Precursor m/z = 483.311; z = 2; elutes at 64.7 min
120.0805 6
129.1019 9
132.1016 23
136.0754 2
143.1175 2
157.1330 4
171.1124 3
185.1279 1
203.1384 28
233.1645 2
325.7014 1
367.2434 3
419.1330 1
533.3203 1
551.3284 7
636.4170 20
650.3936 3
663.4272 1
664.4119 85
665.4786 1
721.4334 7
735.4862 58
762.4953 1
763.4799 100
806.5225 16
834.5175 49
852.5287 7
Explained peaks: y1 (132.10) | y2 (203.14) | y8 (852.53) | b3 (367.24) | b5 (551.33) | b6 (664.41) | b7 (763.48) | b8 (834.52) | y2-H2O (185.13) | b5-H2O (533.32) | a6 (636.42) | a7 (735.49) | a8 (806.52) | internal VA-CO (143.12) | internal VA (171.11) | internal PRPSLV (650.39)
Peptide call: LPRPSLVAL
Conf.: 99%
PTMs: none | Elemental formula: C45H80N12O11 | Monoisotopic mass: 964.6070 Da | Intensity explained: 92% | Bonds covered: 6 of 8 | Protein: Osteoclast-associated immunoglobulin-like receptor (OSCAR, Q8IYS5) | Observed mass: 964.607 Da | Order not fixed by the main ion series: P2-R3, P4-S5

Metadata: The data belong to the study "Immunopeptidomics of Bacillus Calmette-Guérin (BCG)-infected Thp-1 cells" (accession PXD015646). Which protease was used? None; the peptides were measured undigested. Source instrument: Orbitrap Fusion Lumos.